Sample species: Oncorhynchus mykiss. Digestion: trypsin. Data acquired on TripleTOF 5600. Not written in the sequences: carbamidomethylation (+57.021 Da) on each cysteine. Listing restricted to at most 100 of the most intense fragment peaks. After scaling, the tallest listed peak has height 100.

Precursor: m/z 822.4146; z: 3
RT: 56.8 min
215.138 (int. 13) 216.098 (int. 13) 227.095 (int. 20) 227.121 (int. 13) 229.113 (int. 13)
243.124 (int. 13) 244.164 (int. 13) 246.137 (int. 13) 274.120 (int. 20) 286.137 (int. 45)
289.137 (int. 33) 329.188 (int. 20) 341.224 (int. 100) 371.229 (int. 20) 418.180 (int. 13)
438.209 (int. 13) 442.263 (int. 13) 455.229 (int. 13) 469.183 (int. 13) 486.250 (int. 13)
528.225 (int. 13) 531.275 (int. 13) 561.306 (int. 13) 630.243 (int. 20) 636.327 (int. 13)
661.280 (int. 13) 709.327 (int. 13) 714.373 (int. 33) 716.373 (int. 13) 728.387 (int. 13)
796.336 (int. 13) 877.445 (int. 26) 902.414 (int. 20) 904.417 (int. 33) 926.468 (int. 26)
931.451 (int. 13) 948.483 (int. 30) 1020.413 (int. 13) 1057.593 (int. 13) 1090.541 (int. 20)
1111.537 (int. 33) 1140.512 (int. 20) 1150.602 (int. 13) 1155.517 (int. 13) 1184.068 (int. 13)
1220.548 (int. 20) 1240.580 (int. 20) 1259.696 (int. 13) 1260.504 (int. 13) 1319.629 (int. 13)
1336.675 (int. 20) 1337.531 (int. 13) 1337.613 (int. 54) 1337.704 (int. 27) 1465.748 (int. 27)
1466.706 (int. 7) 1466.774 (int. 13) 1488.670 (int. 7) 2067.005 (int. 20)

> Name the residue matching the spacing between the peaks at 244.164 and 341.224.
The gap equals 97.060 and corresponds to proline (P), which has a residue mass of 97.053.

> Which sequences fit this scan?
VGEISQLICKPEYAYGTAGSPPK
Match confidence: 99%

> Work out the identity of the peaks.
int SQ = 216.098, y2 = 244.164, int IC = 274.120, b3 = 286.137, y7++ = 329.188, y3 = 341.224, int ISQL = 442.263, b5 = 486.250, y8 = 714.373, y9 = 877.445, y17++ = 926.468, y10-NH3 = 931.451, y10 = 948.483, y20++ = 1090.541, y11 = 1111.537, y12 = 1240.580, y13-H2O = 1319.629, b12-H2O = 1336.675, y13 = 1337.613, b12-NH3 = 1337.704, y14 = 1465.748, y19 = 2067.005

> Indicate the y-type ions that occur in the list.
y2, y3, y7, y8, y9, y10, y11, y12, y13, y14, y17, y19 and y20.

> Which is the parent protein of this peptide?
peptidylprolyl isomerase (LOC110521734, A0A8C7PU95), residues 116 to 138; the same sequence is also encoded elsewhere (other genes: 11).